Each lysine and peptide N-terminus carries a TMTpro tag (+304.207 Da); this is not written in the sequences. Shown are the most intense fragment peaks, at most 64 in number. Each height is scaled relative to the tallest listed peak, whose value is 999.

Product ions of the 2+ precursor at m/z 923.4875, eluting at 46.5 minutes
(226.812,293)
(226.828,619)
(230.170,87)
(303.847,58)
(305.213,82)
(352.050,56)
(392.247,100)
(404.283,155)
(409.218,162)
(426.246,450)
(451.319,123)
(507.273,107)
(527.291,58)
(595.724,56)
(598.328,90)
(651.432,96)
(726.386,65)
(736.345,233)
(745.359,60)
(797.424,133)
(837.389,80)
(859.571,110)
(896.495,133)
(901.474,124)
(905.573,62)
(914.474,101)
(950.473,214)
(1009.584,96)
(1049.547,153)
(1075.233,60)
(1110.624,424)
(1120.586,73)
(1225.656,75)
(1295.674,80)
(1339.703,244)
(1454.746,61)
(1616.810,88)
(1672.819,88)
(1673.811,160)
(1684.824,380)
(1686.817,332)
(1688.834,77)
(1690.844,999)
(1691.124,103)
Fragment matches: 426.246 -> y4, 527.291 -> y5, 598.328 -> y6, 726.386 -> y7, 797.424 -> y8, 896.495 -> y9, 1009.584 -> y10, 1110.624 -> y11, 1225.656 -> y12, 1339.703 -> y13, 1454.746 -> y14, 392.247 -> b1, 507.273 -> b2, 736.345 -> b4, 837.389 -> b5, 950.473 -> b6, 1049.547 -> b7, 1120.586 -> b8, 409.218 -> y4-NH3, 914.474 -> p-H2O^2, 305.213 -> tag ion
Possible identities:
1. SDNDTIVAQATPPGR: 99%
Chemical formula: C71[13C]7H129N21[15N]2O28
Calculated monoisotopic mass: 1844.9553 Da
Error: +2.8 ppm
Share of listed intensity explained: 42%
Backbone bonds with an ion: 11 of 14
Measured neutral mass: 1844.960 Da
Order not shown by the fragments: P12-R15

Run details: The digesting enzyme was trypsin. Instrument | Orbitrap Fusion Lumos.